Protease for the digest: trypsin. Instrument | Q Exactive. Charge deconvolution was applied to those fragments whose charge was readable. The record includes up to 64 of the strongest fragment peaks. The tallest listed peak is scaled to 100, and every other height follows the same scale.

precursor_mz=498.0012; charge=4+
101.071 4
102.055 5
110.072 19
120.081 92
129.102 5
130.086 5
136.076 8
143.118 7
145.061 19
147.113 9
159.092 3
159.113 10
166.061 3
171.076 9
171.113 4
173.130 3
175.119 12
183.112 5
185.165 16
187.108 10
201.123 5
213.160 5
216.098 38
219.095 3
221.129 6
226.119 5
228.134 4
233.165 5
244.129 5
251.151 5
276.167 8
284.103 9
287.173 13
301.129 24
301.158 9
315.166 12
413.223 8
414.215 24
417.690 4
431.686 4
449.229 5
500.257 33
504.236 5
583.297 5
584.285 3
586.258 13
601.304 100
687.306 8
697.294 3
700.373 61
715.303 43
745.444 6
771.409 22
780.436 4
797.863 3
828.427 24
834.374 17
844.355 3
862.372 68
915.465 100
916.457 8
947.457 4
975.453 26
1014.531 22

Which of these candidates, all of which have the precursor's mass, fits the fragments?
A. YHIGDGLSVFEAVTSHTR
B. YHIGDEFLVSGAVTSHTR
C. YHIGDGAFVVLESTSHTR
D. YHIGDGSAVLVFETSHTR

YHIGDEFLVSGAVTSHTR (B). b and y ion matches: 11 for A, 18 for B, 9 for C and 9 for D.

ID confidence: 99%
Ions assigned:
m/z 175.119: y1
m/z 276.167: y2
m/z 413.223: y3
m/z 500.257: y4
m/z 601.304: y5
m/z 301.158: y5(2+)
m/z 700.373: y6
m/z 771.409: y7
m/z 828.427: y8
m/z 915.465: y9
m/z 1014.531: y10
m/z 301.129: b2
m/z 414.215: b3
m/z 586.258: b5
m/z 715.303: b6
m/z 862.372: b7
m/z 431.686: b7(2+)
m/z 975.453: b8
m/z 583.297: y5-H2O
m/z 584.285: y5-NH3
m/z 449.229: y9-H2O(2+)
m/z 697.294: b6-H2O
m/z 844.355: b7-H2O
m/z 687.306: a6
m/z 834.374: a7
m/z 947.457: a8
m/z 143.118: internal-IG-CO
m/z 145.061: internal-SG
m/z 159.113: internal-VS-CO
m/z 171.113: internal-IG
m/z 173.130: internal-VT-CO
m/z 183.112: internal-VT-H2O
m/z 185.165: internal-LV-CO
m/z 187.108: internal-VS
m/z 201.123: internal-VT
m/z 213.160: internal-LV
m/z 216.098: internal-SGA
m/z 226.119: internal-VSG-H2O
m/z 228.134: internal-GAV
m/z 244.129: internal-VSG
m/z 251.151: internal-HI
m/z 315.166: internal-VSGA
m/z 102.055: immonium E
m/z 110.072: immonium H
m/z 120.081: immonium F
m/z 136.076: immonium Y